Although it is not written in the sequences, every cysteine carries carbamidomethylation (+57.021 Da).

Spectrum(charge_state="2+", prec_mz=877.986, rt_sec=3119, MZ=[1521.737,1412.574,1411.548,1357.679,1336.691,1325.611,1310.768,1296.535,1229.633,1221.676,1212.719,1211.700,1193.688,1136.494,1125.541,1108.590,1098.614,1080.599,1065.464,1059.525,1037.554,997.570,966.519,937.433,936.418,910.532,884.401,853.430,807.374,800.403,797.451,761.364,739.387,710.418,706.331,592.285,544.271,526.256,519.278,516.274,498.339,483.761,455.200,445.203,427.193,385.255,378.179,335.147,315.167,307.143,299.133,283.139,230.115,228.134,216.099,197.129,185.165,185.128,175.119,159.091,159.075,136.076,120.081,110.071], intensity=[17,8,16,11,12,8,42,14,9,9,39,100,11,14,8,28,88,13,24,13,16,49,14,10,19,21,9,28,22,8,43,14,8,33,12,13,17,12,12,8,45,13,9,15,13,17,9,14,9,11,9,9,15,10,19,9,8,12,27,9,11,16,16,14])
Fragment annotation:
- y1, 175.119
- y3, 385.255
- y4, 498.339
- y6, 710.418
- y7, 797.451
- y8, 910.532
- y9, 997.570
- y10, 1098.614
- y11, 1211.700
- y12, 1310.768
- b2, 159.075
- b3, 230.115
- b5, 445.203
- b6, 544.271
- y10-H2O, 1080.599
- y11-H2O, 1193.688
- b4-H2O, 299.133
- b5-H2O, 427.193
- b6-H2O, 526.256
- a6, 516.274
- internal SQ, 216.099
- internal QV, 228.134
- internal SQV, 315.167
Candidate: TGASQVLTSLSPDLPLR
Conf.: confident
Runners-up: n/a
Modifications: none
Molecular formula: C76H131N21O26
Explained intensity: 53%
Bonds covered: 12 of 16
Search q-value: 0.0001
From protein: Xylulose kinase (XYLB, Q3SYZ6)
Precursor neutral mass: 1753.957 Da
Order taken from the database: T1-G2, S4-Q5, P12-D13, P15-L16
Probably mixed in: DWRPALNLAALDCAEETNSAVCR (3+), giving y2 335.147, y5 592.285, y6 706.331, b6 739.387, y7 807.374, b7 853.430, y8 936.418, b8 966.519, b9 1037.554, y9 1065.464, b10 1108.590, y10 1136.494, b11 1221.676, y11 1296.535, b12 1336.691, y12 1411.548

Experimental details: The sample analysed here came from Bos taurus. Conditions of this sample: strain: Holstein; material: rumen epithelium. Digestion was done with trypsin. Spectra were acquired by HCD fragmentation; the instrument was Q Exactive HF.